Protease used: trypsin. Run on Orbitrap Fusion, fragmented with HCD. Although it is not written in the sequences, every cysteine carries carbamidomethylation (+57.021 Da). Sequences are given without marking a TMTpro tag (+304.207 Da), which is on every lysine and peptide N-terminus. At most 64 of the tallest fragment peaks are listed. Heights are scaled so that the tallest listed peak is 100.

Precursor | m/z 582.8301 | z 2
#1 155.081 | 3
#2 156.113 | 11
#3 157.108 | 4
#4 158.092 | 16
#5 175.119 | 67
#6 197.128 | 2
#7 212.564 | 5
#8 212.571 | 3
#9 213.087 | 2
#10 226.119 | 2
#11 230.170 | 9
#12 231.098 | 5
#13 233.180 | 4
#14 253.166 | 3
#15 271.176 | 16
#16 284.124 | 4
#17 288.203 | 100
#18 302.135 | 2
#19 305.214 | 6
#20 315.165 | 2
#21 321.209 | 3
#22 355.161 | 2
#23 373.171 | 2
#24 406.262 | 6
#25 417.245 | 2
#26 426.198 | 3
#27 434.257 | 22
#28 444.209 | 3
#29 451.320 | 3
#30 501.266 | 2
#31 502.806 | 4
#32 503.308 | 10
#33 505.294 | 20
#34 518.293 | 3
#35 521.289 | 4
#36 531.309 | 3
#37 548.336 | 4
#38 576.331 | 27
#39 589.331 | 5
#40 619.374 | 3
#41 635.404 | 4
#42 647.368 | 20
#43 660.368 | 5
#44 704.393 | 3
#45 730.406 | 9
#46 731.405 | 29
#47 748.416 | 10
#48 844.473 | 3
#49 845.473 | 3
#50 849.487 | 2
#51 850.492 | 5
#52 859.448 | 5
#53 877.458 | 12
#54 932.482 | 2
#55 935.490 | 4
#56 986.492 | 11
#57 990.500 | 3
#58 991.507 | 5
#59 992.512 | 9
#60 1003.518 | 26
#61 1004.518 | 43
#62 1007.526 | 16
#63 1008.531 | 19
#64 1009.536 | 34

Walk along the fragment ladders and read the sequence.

The precursor appears at m/z 582.8301 with charge 2+; its neutral mass is 1163.646 Da.

y ladder from the C-terminus, baseline water + proton = 19.018:
y1 175.119: +156.101 = R
y2 288.203: +113.084 = L/I
y3 417.245: +129.042 = E
y4 518.293: +101.048 = T
y5 589.331: +71.038 = A
y6 660.368: +71.037 = A
y7 731.405: +71.037 = A
MH+ exceeds the last y ion by 433.25, corresponding to E with the terminal +304.21

b ions read from the N-terminal end; the starting point is a proton (1.007):
b1 434.257: +433.250 = E with the terminal +304.21
b2 505.294: +71.037 = A
b3 576.331: +71.037 = A
b4 647.368: +71.037 = A
b5 748.416: +101.048 = T
b6 877.458: +129.042 = E
Between the last b ion and the whole peptide (MH+ - H2O): 269.18 = possibly L/I + R (order not shown)

We match the spectrum to EAAATEIR, calculated mass 1163.647 Da. Telling L from I takes more than these masses.

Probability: 0.99
What each peak is: y1 at 175.119, y2 at 288.203, y3 at 417.245, y4 at 518.293, y5 at 589.331, y6 at 660.368, y7 at 731.405, b1 at 434.257, b2 at 505.294, b3 at 576.331, b4 at 647.368, b5 at 748.416, b6 at 877.458, y1-18 at 157.108, y1-17 at 158.092, y2-17 at 271.176, y4-17 at 501.266, b5-18 at 730.406, b6-18 at 859.448, a1 at 406.262, a3 at 548.336, a4 at 619.374, int(TE-18) at 213.087, int(TE) at 231.098, int(ATE-18) at 284.124, int(ATE) at 302.135, int(AAAT) at 315.165, int(AATE) at 373.171, whole tag at 305.214